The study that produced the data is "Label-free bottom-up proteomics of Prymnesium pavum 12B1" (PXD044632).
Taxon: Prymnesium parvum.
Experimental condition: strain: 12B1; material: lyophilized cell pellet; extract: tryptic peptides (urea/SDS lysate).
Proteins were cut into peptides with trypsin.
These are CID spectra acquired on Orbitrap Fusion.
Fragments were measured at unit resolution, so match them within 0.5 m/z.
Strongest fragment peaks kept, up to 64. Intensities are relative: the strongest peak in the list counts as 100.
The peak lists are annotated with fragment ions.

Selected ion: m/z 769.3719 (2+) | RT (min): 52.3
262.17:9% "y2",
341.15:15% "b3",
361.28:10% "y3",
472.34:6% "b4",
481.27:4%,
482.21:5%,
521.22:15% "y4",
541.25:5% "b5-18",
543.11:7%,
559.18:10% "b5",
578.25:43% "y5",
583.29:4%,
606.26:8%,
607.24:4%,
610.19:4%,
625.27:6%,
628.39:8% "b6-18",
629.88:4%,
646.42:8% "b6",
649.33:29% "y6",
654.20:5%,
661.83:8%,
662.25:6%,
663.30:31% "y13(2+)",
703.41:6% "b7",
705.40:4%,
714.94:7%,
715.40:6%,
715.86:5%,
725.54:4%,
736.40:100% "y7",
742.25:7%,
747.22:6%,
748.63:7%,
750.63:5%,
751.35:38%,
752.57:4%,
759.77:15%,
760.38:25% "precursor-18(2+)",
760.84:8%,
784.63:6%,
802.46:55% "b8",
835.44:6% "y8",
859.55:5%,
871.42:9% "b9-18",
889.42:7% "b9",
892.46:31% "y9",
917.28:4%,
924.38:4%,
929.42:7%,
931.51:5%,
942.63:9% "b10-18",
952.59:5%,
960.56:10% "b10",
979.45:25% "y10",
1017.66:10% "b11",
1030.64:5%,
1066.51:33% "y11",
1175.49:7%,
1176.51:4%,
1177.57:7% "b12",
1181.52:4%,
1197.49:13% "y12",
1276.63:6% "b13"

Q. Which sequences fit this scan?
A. IVQMSSGVSAGC[+57.0215]VSR [99%]